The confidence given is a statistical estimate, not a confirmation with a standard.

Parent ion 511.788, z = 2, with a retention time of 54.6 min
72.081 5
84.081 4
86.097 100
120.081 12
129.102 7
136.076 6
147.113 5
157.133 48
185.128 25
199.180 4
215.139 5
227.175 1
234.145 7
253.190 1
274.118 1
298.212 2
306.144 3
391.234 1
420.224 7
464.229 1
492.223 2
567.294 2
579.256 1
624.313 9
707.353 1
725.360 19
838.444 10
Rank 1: ALITGFWSK
ID confidence: 99%
Not ruled out: n/a
PTMs: none | Elemental formula: C50H75N11O12 | Matched intensity: 95% | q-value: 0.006 | Stretches of unproven order: A1-L2
Assigned peaks:
y1 +K 147.113
y2 +S 234.145
y3 +W 420.224
y4 +F 567.294
y5 +G 624.313
y6 +T 725.360
y7 +I 838.444
b2 +AL 185.128
b3 +I 298.212
y1-H2O 129.102
y6-H2O 707.353
a2 157.133
internal LI-CO 199.180
internal IT 215.139
internal LI 227.175
internal WS 274.118
internal TGF 306.144
internal TGFW 492.223
imm K-NH3 84.081
imm L/I 86.097
imm F 120.081

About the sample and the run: Derived from Capra hircus. Sample details: material: rumen fluid. Protease used: trypsin. Instrument for these spectra: Q Exactive HF.